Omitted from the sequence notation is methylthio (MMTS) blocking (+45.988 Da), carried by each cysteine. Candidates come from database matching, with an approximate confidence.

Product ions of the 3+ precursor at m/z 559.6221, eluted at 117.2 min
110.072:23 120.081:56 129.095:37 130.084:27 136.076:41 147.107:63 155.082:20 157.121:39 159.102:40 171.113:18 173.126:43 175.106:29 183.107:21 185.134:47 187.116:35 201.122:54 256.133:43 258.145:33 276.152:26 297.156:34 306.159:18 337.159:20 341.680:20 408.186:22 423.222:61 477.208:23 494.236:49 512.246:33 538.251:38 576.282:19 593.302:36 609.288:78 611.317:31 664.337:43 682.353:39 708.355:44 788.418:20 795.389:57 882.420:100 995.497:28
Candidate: QAGPASVALSSVADFEK (99%)
Mods: none
Monoisotopic mass: 1675.8417 Da
Mass error: +1.6 ppm
Share of listed intensity explained: 63%
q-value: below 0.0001
From protein: Protein disulfide-isomerase A3 (PDIA3, Q8JG64)
Protein's organism: Gallus gallus
Identified fragments:
- 120.081: imm. F
- 155.082: int. GP
- 171.113: int. VA
- 173.126: int. LS-CO
- 201.122: int. LS
- 258.145: y2-H2O
- 276.152: y2
- 297.156: int. AGPA
- 408.186: b5-NH3
- 423.222: y3
- 494.236: b6-H2O
- 512.246: b6
- 538.251: y4
- 593.302: b7-H2O
- 609.288: y5
- 611.317: b7
- 664.337: b8-H2O
- 682.353: b8
- 708.355: y6
- 795.389: y7
- 882.420: y8
- 995.497: y9

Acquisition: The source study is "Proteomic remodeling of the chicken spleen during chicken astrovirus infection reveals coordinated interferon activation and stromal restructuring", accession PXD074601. Source species: Gallus gallus. Sample conditions: strain: specific-pathogen-free White Leghorn; material: spleen; time: 4 days post-infection. Enzymatic digestion was performed using trypsin. The data come from Q Exactive.